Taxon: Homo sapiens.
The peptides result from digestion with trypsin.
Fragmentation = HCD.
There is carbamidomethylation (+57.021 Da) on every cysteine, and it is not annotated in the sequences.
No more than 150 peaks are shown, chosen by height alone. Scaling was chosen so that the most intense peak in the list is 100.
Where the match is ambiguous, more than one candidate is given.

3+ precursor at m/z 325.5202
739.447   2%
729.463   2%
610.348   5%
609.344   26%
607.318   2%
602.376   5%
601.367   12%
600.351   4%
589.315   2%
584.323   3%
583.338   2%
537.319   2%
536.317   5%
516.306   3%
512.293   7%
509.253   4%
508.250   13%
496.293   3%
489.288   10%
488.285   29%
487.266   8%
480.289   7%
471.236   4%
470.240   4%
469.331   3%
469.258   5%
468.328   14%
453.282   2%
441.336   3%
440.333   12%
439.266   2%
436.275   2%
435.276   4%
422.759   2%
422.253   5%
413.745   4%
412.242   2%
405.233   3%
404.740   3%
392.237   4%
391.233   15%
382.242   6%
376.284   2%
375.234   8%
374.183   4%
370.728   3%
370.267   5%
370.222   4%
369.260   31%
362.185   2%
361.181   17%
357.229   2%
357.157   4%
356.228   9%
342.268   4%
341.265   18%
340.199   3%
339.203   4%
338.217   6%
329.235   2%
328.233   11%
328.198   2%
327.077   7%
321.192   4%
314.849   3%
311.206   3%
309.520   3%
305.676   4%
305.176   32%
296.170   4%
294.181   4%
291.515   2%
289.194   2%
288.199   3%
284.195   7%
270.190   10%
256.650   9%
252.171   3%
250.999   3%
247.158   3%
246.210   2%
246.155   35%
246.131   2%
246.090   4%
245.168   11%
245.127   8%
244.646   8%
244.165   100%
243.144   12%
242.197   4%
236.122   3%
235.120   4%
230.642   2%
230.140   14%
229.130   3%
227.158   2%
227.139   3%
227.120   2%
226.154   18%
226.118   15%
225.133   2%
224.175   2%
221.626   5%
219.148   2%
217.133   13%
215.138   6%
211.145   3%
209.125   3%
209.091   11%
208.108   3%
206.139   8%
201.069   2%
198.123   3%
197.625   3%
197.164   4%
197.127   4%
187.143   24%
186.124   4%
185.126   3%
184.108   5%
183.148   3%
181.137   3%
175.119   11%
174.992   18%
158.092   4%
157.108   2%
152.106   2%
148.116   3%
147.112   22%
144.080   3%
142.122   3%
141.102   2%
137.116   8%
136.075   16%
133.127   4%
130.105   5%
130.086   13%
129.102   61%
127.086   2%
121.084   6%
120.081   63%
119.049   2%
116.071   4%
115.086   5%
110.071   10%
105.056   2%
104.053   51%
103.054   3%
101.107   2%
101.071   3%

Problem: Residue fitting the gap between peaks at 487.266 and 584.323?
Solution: Observed difference: 97.057. Matching residue: proline (P). Residue mass: 97.053.

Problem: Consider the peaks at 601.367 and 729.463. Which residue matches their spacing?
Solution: With a residue mass of 128.095, lysine (K) matches the gap of 128.096.

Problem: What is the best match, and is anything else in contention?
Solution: MNKLPFPK (firm, 99%)

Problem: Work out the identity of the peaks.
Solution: y1 = 147.112, y2 = 244.165, y3 = 391.233, y4 = 488.285, y4++ = 244.646, y5 = 601.367, y6 = 729.463, y7++ = 422.253, b2 = 246.090, b3 = 374.183, b4 = 487.266, b5 = 584.323, y1-H2O = 129.102, y1-NH3 = 130.086, y2-H2O = 226.154, y2-NH3 = 227.139, y7-NH3++ = 413.745, b3-NH3 = 357.157, b4-H2O = 469.258, b4-NH3 = 470.240, internal-NKL = 356.228, internal-NKLP = 453.282, imm. K = 101.107, imm. M = 104.053, imm. F = 120.081, imm. M isotope = 105.056, imm. F isotope = 121.084, y1-H2O isotope = 130.105, y1 isotope = 148.116, y2-H2O isotope = 227.158, y2 isotope = 245.168, internal-NKL isotope = 357.229, y3 isotope = 392.237, y7++ isotope = 422.759, y4 isotope = 489.288

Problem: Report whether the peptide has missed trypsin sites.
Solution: Cleavage did not occur after K3; the total is 1.

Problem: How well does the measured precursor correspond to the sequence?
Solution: We calculate m/z 325.5212, so the error is -3.2 ppm.

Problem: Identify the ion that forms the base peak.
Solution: m/z: 244.165 | Ion: y2 | Description: the last 2 residues (PK), charge 1+